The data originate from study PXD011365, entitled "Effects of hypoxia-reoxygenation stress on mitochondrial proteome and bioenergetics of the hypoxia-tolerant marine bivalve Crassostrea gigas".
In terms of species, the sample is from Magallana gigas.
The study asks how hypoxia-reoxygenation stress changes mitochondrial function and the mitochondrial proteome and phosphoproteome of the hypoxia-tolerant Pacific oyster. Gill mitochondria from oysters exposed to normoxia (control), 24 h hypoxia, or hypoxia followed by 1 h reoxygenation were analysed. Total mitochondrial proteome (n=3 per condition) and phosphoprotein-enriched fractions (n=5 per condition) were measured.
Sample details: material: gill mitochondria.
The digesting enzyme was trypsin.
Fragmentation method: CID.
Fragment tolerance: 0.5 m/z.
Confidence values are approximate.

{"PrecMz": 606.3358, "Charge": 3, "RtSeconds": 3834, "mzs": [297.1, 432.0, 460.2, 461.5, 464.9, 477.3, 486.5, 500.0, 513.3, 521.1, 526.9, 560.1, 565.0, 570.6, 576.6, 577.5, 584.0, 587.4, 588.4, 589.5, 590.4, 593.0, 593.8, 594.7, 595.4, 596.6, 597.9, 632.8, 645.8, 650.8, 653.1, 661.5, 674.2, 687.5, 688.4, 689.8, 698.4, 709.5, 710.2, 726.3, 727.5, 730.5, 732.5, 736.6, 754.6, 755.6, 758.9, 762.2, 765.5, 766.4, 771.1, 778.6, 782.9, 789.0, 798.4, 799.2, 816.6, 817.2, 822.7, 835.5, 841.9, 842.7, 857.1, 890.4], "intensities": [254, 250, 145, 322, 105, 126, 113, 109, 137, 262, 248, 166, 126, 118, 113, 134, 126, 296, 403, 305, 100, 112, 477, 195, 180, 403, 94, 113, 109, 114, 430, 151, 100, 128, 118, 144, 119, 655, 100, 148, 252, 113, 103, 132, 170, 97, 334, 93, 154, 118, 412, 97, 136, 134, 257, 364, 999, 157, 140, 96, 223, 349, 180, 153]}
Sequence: NADVLVSVLAHPDPTLR
Confidence in the match: 0.99
Elemental formula: C80H133N23O25
Calculated mass: 1815.9843 Da
Observed mass: 1815.986 Da
Residues the ladder does not order: N1-A2, V6-V8, L9-A10, P12-D13, P14-T15, L16-R17
Assignments: 816.6 (y15(2+)), 709.5 (y13(2+)), 653.1 (y12(2+)), 758.9 (y14(2+)), 798.4 (b8), 560.1 (y10(2+) or b11(2+)), 765.5 (b15(2+)), 513.3 (b5), 698.4 (y6), 486.5 (y4), 835.5 (y7)